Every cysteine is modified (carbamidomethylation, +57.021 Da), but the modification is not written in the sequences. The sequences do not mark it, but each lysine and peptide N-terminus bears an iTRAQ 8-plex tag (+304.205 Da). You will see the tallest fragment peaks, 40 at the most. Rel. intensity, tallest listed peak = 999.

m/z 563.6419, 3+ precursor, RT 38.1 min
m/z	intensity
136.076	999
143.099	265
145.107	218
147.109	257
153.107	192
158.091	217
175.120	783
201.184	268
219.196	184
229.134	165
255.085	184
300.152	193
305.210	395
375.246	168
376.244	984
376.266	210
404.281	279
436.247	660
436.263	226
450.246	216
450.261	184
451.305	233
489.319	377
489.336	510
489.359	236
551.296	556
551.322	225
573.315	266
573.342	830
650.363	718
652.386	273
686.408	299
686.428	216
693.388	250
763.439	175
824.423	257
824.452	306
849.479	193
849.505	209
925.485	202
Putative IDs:
- MISGM[Oxidation]YLGEIVR: very high
Modifications: oxidation on M5; Molecular formula: C67[13C]7H125N18[15N]O21S2; Calculated monoisotopic mass: 1687.8944 Da; Share of listed intensity explained: 31%; Bonds covered: 6 of 11
Peak assignments:
136.08	imm(Y)
158.09	y1-17
175.12	y1
436.25	b1
573.34	y5
686.43	y6
693.39	b4
849.48	y7

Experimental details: The sample under study is from Felis catus. The sample: time: 7 days post-infection. Protease for the digest: trypsin. Analysis was carried out on TripleTOF 5600.